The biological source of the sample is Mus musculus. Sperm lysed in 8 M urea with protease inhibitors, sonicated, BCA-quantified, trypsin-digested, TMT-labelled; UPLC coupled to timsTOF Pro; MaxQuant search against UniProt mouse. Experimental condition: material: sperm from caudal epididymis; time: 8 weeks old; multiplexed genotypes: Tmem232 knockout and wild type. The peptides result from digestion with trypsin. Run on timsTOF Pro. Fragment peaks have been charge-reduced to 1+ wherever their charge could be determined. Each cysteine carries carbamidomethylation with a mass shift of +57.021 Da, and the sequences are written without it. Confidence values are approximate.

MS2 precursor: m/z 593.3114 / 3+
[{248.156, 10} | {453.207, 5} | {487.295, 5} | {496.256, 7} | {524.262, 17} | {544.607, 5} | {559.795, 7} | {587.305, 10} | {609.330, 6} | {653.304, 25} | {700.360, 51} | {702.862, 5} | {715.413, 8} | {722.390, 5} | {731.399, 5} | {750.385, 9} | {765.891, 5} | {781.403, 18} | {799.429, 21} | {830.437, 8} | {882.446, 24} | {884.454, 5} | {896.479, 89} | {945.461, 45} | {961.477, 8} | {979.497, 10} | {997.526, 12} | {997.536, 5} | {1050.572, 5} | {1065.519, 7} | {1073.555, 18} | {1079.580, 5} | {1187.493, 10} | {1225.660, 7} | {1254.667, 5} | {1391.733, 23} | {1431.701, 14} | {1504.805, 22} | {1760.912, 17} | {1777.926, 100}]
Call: CLLHEKTPVSEHVTK 99%
Modified residues: only the fixed ones | Elemental formula: C77H128N22O24S | Calculated mass: 1776.9193 Da | Precursor error: -3.9 ppm | Explained intensity: 70% | Backbone bonds with an ion: 10 of 14 | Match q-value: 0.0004 | Protein match: Albumin (Alb, P07724) | Species: Mus musculus | Termini: one end was not made by the enzyme
Peaks accounted for:
- y2+, 248.156
- int VSEH, 453.207
- b4+, 524.262
- precursor-H2O+++, 587.305
- b5+, 653.304
- y6+, 700.360
- b13++, 765.891
- b6+, 781.403
- y7+, 799.429
- b7+, 882.446
- y8+, 896.479
- b8-H2O+, 961.477
- b8+, 979.497
- y9+, 997.536
- y11+, 1254.667
- y12+, 1391.733
- b12+, 1431.701
- y13+, 1504.805
- precursor+, 1777.926